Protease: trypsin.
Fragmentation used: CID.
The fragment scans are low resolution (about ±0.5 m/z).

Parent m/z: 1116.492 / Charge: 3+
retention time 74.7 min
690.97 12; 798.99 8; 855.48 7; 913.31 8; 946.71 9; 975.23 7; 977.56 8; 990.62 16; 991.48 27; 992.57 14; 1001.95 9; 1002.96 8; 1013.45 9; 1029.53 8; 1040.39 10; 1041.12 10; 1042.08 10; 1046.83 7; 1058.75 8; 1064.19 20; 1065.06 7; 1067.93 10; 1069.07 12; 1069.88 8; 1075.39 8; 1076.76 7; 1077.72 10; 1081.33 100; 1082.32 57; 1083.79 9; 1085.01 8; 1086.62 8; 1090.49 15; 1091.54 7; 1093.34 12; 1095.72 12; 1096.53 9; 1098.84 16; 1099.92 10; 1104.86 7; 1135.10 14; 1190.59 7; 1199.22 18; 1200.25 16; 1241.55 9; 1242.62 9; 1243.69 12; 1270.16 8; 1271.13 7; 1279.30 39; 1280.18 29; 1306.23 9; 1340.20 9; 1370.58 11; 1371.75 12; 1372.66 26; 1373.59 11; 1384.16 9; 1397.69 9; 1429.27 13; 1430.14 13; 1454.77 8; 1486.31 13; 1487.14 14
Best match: ASAFNNWC[Carbamidomethyl]ENAEEDLSEPVH[Carbamidomethyl]C[Carbamidomethyl]VSLNEIR
Assignment confidence: 0.30
Next best: anything else (prob. 0.70)
Observed mass: 3346.454 Da
Fragment annotation: [(690.97, "y11 2+"), (798.99, "y13 2+"), (855.48, "y14 2+"), (913.31, "y15 2+"), (977.56, "y16 2+"), (990.62, "y8"), (1040.39, "y25 3+"), (1077.72, "y18 2+"), (1199.22, "y20 2+"), (1279.30, "y21 2+"), (1429.27, "y23 2+"), (1486.31, "y24 2+")]